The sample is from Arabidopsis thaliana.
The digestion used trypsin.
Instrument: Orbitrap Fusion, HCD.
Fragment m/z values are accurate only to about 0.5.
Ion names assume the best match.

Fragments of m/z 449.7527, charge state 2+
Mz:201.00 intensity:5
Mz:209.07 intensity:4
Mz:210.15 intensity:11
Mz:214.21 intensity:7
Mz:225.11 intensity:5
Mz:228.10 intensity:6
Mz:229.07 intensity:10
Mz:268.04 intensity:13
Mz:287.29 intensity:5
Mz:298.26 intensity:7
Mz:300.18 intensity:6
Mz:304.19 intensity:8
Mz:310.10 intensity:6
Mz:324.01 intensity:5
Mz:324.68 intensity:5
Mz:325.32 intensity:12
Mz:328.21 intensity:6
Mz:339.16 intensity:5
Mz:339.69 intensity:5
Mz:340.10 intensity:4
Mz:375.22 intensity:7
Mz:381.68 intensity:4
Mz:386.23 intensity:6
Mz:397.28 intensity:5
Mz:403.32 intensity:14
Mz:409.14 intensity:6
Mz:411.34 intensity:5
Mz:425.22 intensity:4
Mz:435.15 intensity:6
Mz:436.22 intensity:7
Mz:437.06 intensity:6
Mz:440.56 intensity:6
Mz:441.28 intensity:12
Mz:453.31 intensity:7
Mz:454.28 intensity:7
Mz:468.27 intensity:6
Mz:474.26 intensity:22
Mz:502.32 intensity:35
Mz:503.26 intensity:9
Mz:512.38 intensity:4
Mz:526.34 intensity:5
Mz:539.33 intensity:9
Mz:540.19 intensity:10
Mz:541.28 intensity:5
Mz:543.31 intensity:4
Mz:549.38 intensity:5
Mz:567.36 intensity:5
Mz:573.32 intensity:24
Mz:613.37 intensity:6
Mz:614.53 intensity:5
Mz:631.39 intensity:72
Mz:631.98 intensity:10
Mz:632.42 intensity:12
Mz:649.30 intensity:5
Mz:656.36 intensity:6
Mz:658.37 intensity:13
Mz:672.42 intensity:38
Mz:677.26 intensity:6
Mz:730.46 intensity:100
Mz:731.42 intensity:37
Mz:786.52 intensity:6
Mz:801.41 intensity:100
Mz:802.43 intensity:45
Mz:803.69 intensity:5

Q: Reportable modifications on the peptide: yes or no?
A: No modification to report.

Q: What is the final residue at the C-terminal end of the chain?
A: That is arginine (R).

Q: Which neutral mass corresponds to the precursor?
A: 897.491 Da; that is (m/z − 1.00728) times 2.

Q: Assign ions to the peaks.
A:
304.19: y2
386.23: y3-NH3
397.28: b4
403.32: y3
468.27: a5
502.32: y4
503.26: y4 isotope
567.36: a6
613.37: y5-H2O
631.39: y5
730.46: y6
731.42: y6 isotope
801.41: y7
802.43: y7 isotope

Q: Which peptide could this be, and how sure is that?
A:
1. PAVEVVER (confidence 0.99)

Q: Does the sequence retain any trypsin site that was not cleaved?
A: No missed cleavages.